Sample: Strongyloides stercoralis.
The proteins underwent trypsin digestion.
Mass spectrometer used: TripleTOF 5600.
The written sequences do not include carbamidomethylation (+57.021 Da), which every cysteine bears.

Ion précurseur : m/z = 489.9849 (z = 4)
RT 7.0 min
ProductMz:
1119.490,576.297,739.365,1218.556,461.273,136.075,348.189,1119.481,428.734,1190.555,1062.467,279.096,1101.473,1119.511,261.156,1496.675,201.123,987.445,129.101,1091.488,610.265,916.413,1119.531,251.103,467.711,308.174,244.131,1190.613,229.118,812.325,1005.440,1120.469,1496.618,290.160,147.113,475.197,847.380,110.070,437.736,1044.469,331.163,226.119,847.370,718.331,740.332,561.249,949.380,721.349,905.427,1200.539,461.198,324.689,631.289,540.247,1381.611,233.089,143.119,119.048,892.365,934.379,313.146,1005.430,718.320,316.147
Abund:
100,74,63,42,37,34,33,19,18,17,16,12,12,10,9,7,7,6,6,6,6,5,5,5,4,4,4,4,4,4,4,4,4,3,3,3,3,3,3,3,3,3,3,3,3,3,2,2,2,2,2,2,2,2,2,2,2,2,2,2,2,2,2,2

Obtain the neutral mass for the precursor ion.
1955.910 Da, the result of (m/z minus 1.00728) times 4.

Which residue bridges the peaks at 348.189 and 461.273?
It works out to 113.084, which fits leucine or isoleucine (L/I) (residue mass 113.084).

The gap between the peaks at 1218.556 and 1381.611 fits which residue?
The observed gap, 163.055, agrees with the residue mass of tyrosine (Y), 163.063.

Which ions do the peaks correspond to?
[(147.113, "y1+ +K"), (261.156, "y2+ +N"), (348.189, "y3+ +S"), (461.273, "y4+ +I"), (576.297, "y5+ +D"), (739.365, "y6+ +Y"), (308.174, "b3+ +GIH"), (631.289, "b6+ +GEH"), (316.147, "b6++"), (718.331, "b7+ +S"), (847.370, "b8+ +E"), (467.711, "b9++ +S"), (1005.440, "b10+ +A"), (1062.467, "b11+ +G"), (1119.481, "b12+ +G"), (1218.556, "b13+ +V"), (1381.611, "b14+ +Y"), (1496.618, "b15+ +D"), (129.101, "y1-H2O+"), (244.131, "y2-NH3+"), (331.163, "y3-NH3+"), (721.349, "y6-H2O+"), (290.160, "b3-H2O+"), (987.445, "b10-H2O+"), (1044.469, "b11-H2O+"), (1101.473, "b12-H2O+"), (1200.539, "b13-H2O+"), (143.119, "a2+"), (1091.488, "a12+"), (1190.555, "a13+"), (201.123, "int IS"), (229.118, "int DI"), (251.103, "int YD-CO"), (279.096, "int YD"), (110.070, "H immonium"), (136.075, "Y immonium")]

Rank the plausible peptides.
GIHGEHSESAGGVYDISNK
Conf.: secure

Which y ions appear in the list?
y1, y2, y3, y4, y5 and y6.

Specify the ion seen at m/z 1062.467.
That's b11+ at m/z 1062.467, in other words the first 11 residues (GIHGEHSESAG), charge 1+.

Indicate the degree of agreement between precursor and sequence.
The theoretical m/z is 489.9816, which gives an error of +6.7 ppm.

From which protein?
arginine kinase (A0A0K0DZN6), residues 326 to 344 (not unique: other genes encoding it, 1).